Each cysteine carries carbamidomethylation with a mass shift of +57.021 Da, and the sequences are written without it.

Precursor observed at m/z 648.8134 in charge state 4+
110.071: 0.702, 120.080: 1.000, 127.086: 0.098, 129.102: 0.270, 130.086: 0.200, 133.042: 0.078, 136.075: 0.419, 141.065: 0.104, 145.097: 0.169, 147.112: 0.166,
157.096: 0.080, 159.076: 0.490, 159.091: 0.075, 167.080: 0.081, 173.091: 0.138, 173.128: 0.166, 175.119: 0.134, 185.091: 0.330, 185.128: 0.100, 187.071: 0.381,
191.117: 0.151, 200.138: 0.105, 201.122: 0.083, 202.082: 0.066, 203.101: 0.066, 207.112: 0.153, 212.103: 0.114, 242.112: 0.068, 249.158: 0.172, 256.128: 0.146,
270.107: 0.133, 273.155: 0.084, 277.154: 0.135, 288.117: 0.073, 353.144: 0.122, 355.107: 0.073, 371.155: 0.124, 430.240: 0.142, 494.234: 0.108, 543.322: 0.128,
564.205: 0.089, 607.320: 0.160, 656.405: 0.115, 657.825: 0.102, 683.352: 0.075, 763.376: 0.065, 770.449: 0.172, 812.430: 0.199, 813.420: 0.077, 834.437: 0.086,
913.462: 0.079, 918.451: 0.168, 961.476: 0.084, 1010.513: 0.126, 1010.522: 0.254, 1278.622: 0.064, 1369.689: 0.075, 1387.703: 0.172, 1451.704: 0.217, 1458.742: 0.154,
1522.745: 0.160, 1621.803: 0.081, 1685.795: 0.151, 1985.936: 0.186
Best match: DATTAFSGGVYAHSNAAHNLLATM(ox)R
Certainty: good
Chemical formula: C110H170N34O37S
Calculated monoisotopic mass: 2591.2187 Da
Cleavages seen: 12 of 24
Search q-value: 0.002
Precursor neutral mass: 2591.224 Da
Peak labels: [(110.071, "immonium H"), (120.080, "immonium F"), (129.102, "internal GV-CO"), (136.075, "immonium Y"), (145.097, "internal AT-CO"), (157.096, "internal GV"), (159.076, "a2"), (173.091, "internal AT"), (175.119, "y1"), (185.128, "internal LA"), (187.071, "b2"), (202.082, "internal SN"), (203.101, "y3-H2O++"), (212.103, "y3++"), (270.107, "b3-H2O"), (288.117, "b3"), (371.155, "b4-H2O"), (430.240, "y4-CH4SO"), (494.234, "y4"), (543.322, "y5-CH4SO"), (607.320, "y5"), (656.405, "y6-CH4SO"), (657.825, "y12++"), (770.449, "y7-CH4SO"), (834.437, "y7"), (1387.703, "y13-CH4SO"), (1451.704, "y13"), (1458.742, "y14-CH4SO"), (1522.745, "y14"), (1621.803, "y15-CH4SO"), (1685.795, "y15"), (1985.936, "y19")]

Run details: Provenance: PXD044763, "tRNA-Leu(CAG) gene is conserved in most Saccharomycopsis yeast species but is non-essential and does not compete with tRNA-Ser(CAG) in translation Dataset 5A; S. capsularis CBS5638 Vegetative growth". This sample is of Saccharomycopsis capsularis origin. The proteins had been digested by trypsin. Spectrometer: Q Exactive. Note that fragments of known charge are reported as if singly charged.